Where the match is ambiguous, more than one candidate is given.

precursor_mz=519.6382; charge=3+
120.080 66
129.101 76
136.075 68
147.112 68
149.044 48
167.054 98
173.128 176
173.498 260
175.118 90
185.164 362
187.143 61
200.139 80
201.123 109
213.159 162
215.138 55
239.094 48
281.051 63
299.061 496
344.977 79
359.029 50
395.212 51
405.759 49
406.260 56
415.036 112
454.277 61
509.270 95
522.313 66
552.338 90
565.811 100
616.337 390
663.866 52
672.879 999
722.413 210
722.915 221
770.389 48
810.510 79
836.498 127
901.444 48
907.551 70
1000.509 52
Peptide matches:
#1 IVITIVEEVETRR [0.99]
Chemical formula: C68H121N19O22 | Monoisotopic mass: 1555.8934 Da | Mass error: -0.4 ppm | Matched intensity: 54% | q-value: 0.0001 | Species: Mus musculus | Measured neutral mass: 1555.893 Da
Marked peaks: {"175.118": "y1 +R", "395.212": "y6++", "509.270": "y8++ +VE", "565.811": "y9++ +I", "616.337": "y10++ +T", "672.879": "y11++ +I", "722.413": "y12++ +V", "213.159": "b2 +IV", "901.444": "y7-NH3", "1000.509": "y8-NH3", "663.866": "y11-H2O++", "185.164": "a2", "187.143": "internal-IT-CO", "215.138": "internal-IT", "722.915": "y12++ M+1"}

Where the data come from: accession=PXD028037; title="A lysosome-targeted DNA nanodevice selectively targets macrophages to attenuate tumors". Biological source: Mus musculus. Proteolytic enzyme: trypsin. Mass spectrometer: Orbitrap Fusion Lumos. Fragmentation method: HCD.